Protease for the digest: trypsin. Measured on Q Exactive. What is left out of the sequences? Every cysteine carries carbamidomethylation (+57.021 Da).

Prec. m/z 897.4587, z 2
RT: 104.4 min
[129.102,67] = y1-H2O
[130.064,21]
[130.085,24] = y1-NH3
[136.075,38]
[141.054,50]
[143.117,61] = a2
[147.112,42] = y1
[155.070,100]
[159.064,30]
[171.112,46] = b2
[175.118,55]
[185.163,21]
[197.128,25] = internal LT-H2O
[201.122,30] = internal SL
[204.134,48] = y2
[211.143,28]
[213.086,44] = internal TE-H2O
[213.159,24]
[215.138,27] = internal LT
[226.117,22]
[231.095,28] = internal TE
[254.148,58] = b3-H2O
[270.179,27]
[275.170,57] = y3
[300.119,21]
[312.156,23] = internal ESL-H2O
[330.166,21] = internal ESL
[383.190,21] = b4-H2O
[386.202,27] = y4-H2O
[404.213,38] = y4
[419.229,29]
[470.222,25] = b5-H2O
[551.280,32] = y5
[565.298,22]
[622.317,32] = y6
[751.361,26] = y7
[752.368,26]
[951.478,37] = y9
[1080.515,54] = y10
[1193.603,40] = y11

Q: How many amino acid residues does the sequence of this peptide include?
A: 17 residues long.

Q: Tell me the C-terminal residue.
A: Lysine [K].

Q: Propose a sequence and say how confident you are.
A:
#1 GLTESLIESLEAFEAGK (almost certain)

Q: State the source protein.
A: Uncharacterized protein (NITMOv2_0303, A0A0K2G6Z0), residues 65 to 81.

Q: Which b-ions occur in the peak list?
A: b2.

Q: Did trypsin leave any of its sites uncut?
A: Missed sites: 0.